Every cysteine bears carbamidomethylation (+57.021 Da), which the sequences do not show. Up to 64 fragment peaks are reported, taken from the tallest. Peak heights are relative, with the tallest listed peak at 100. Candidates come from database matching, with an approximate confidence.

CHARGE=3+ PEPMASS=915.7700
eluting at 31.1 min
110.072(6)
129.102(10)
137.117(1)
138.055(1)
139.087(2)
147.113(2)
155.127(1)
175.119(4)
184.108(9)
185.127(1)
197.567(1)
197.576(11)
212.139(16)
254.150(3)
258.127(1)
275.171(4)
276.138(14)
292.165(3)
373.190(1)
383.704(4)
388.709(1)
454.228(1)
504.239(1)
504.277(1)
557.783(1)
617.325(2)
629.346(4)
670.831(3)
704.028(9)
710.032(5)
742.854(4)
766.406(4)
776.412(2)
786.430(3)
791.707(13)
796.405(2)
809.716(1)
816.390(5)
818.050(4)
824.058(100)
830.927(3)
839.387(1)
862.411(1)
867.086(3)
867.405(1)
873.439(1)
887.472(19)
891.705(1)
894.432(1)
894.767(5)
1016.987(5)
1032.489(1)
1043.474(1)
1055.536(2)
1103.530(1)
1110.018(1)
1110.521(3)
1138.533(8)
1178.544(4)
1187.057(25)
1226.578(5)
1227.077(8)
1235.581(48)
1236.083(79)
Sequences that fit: {"M(ox)KPPGGESSNLFGSPEEATPSSRPNR": "90%"}
Molecular formula: C114H181N35O42S
Theoretical neutral mass: 2744.2824 Da
Precursor mass error: +2.1 ppm
Intensity explained: 73%
Backbone bonds with an ion: 11 of 25
Protein's organism: Homo sapiens
Measured neutral mass: 2744.288 Da
Residues whose order the peaks leave open: M1-K2, G6-E7, S8-L11, G13-S14, P15-E16, E17-S21, S22-N25
Interpreted peaks:
y1	175.119
b2-CH4SO	212.139
b2-H2O	258.127
b2	276.138
b3	373.190
y10++	557.783
y5	629.346
y12++	670.831
y14++	742.854
y23+++	791.707
y7-NH3	796.405
y15++	816.390
y24+++	824.058
prec-CH4SO+++	894.432
y19++	1016.987
y21++	1110.018
y21++ iso1	1110.521
y22++	1138.533
y23-NH3++	1178.544
y23++	1187.057
y11-NH3	1226.578
y24-NH3++	1227.077
y24++	1235.581
y24++ iso1	1236.083

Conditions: Sample from Homo sapiens. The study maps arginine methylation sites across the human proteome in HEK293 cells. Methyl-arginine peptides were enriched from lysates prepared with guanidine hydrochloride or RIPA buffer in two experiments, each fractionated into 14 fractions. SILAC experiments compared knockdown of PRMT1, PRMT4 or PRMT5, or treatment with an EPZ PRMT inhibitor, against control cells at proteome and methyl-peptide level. Experimental condition: strain: HEK293; material: cells; extract: total proteome; method: SILAC labelling; fraction: 04. Fragmentation mode: HCD.